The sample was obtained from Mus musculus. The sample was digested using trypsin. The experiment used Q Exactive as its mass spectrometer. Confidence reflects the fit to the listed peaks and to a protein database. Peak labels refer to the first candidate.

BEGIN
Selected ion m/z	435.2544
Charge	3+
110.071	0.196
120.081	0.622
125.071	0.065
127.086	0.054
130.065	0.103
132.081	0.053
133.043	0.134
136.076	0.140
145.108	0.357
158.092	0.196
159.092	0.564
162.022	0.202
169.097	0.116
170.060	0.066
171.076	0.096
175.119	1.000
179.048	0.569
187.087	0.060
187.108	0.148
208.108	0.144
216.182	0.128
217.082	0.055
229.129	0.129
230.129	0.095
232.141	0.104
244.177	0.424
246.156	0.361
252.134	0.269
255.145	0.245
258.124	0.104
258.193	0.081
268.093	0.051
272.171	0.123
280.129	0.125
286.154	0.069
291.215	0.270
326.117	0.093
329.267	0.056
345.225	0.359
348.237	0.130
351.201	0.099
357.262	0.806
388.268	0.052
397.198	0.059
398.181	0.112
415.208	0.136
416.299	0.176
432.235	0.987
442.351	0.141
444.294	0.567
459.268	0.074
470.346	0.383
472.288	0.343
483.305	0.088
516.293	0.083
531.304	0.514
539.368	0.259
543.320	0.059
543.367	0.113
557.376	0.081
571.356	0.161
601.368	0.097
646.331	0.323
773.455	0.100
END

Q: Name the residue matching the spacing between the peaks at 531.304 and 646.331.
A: The observed gap, 115.027, agrees with the residue mass of aspartate (D), 115.027.

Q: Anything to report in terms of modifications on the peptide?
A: Yes. Modification entry: an iTRAQ 4-plex tag on the N-terminus.

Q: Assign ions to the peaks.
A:
- 145.108: intact tag
- 158.092: y1-NH3
- 159.092: imm. W
- 175.119: y1
- 208.108: y3-NH3++
- 216.182: a1
- 217.082: internal-TD
- 229.129: y2-NH3
- 230.129: internal-WA-CO
- 244.177: b1
- 246.156: y2
- 258.124: internal-WA
- 286.154: internal-VW
- 329.267: a2
- 357.262: b2
- 415.208: y3-NH3
- 432.235: y3
- 442.351: a3
- 470.346: b3
- 531.304: y4
- 539.368: b4-H2O
- 557.376: b4
- 646.331: y5
- 773.455: b6

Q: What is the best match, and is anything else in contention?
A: [iTRAQ4plex]-VLISTDVWAR - 0.99

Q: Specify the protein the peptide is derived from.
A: Eukaryotic initiation factor 4A-III (Eif4a3, Q91VC3), residues 330 to 339 (shared; other genes: 2).

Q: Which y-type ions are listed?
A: y1, y2, y3, y4 and y5.